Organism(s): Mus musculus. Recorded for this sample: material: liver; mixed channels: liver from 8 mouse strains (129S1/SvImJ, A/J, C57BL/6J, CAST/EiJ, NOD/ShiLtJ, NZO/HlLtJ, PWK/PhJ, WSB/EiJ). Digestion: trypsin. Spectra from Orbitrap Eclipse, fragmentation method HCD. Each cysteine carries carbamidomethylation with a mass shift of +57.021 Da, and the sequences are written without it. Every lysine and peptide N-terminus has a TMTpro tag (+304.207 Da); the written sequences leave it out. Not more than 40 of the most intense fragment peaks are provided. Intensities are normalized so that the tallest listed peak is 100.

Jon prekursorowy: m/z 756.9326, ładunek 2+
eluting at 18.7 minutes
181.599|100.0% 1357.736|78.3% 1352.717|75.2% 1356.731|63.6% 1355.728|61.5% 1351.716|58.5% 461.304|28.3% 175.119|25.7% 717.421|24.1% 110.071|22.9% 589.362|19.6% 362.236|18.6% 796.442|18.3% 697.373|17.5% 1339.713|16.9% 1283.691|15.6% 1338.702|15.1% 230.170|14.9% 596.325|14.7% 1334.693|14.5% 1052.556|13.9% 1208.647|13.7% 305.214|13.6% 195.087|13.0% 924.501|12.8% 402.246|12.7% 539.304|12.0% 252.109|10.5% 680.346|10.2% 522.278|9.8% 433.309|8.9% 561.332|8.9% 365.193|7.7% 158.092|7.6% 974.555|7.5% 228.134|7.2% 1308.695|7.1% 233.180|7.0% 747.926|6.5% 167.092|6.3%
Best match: GVQQVTGHGGLR
Reliability: 99%
Error: +0.9 ppm
Share of listed intensity explained: 37%
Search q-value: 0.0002
Source protein: NADH dehydrogenase [ubiquinone] 1 alpha subcomplex subunit 12 (Ndufa12, Q7TMF3)
Position in protein: 10-21
Protein's organism: Mus musculus
Measured neutral mass: 1511.851 Da
Residues the ladder does not order: G9-L11
Peak annotations:
181.599|100.0%[unassigned] 1357.736|78.3%[unassigned] 1352.717|75.2%[unassigned] 1356.731|63.6%[unassigned] 1355.728|61.5%[unassigned] 1351.716|58.5%[unassigned] 461.304|28.3%[b2] 175.119|25.7%[y1] 717.421|24.1%[b4] 110.071|22.9%[imm(H)] 589.362|19.6%[b3] 362.236|18.6%[b1] 796.442|18.3%[y8] 697.373|17.5%[y7] 1339.713|16.9%[unassigned] 1283.691|15.6%[unassigned] 1338.702|15.1%[unassigned] 230.170|14.9%[unassigned] 596.325|14.7%[y6] 1334.693|14.5%[unassigned] 1052.556|13.9%[y10] 1208.647|13.7%[unassigned] 305.214|13.6%[intact tag] 195.087|13.0%[unassigned] 924.501|12.8%[y9] 402.246|12.7%[y4] 539.304|12.0%[y5] 252.109|10.5%[GHG internal] 680.346|10.2%[y7-NH3] 522.278|9.8%[y5-NH3] 433.309|8.9%[a2] 561.332|8.9%[unassigned] 365.193|7.7%[HGGL internal] 158.092|7.6%[y1-NH3] 974.555|7.5%[b7] 228.134|7.2%[GGL internal] 1308.695|7.1%[unassigned] 233.180|7.0%[unassigned] 747.926|6.5%[parent-H2O(2+)] 167.092|6.3%[unassigned]